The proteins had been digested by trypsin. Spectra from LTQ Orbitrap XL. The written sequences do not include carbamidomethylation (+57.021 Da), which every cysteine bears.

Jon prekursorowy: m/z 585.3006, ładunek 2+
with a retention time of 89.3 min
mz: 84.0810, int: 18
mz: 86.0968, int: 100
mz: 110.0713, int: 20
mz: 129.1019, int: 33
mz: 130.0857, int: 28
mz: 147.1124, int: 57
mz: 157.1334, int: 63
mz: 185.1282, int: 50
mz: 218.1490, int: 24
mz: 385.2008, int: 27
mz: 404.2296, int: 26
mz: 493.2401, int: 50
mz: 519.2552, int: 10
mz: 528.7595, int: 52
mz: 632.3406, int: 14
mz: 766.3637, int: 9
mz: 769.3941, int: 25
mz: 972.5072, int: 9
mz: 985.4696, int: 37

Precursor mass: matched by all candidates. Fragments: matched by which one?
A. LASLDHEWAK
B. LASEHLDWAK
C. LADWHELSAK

Answer: B
Matches among the b and y ions: 8 for A, 12 for B and 6 for C.

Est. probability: 99%
Marked peaks:
86.0968 → imm. L/I
157.1334 → a2
147.1124 → y1
528.7595 → y9++
185.1282 → b2
493.2401 → y8++
985.4696 → y8
129.1019 → y1-H2O
130.0857 → y1-NH3
385.2008 → y6++
404.2296 → y3
769.3941 → y6
218.1490 → y2
110.0713 → imm. H
84.0810 → imm. K-NH3
632.3406 → y5
519.2552 → y4
766.3637 → b7